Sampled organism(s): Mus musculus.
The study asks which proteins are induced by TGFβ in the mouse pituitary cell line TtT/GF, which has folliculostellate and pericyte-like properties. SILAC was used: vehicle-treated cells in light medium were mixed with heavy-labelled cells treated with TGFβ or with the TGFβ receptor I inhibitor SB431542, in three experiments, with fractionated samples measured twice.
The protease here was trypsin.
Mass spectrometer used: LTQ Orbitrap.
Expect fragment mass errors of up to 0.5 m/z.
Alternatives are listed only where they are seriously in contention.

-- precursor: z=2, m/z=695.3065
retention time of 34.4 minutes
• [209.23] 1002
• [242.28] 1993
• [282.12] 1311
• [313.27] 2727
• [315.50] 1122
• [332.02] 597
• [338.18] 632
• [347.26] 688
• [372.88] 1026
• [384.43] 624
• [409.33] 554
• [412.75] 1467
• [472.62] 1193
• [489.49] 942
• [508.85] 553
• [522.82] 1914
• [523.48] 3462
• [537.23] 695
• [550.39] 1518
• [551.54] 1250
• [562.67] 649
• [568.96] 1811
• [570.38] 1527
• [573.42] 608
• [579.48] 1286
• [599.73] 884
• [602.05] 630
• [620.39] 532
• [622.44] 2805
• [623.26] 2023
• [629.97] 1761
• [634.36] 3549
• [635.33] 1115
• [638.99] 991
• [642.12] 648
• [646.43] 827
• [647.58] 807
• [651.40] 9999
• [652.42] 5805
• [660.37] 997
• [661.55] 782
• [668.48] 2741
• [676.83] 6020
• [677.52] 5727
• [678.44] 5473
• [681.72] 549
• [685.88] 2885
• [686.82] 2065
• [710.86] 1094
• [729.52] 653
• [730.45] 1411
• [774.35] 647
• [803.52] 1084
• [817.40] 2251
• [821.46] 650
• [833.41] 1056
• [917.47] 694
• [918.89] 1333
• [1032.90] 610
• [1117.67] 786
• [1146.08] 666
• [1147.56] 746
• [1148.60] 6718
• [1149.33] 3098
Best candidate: LQDDTSC(cam)SAVC(cam)K(+6) (high, 99%)
Elemental formula: C47[13C]6H90N16O23S2 | Monoisotopic mass: 1388.6007 Da | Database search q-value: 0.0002 | Organism: Mus musculus | Order not shown by the fragments: D3-T5, S8-V10, C11-K12
Peak assignments: 242.28 -> b(2) | 313.27 -> y(2) | 409.33 -> y(7)++ | 570.38 -> y(5) | 573.42 -> b(5) | 629.97 -> y(11)-H2O++ | 638.99 -> y(11)++ | 660.37 -> b(6) | 730.45 -> y(6) | 817.40 -> y(7) | 1148.60 -> y(10)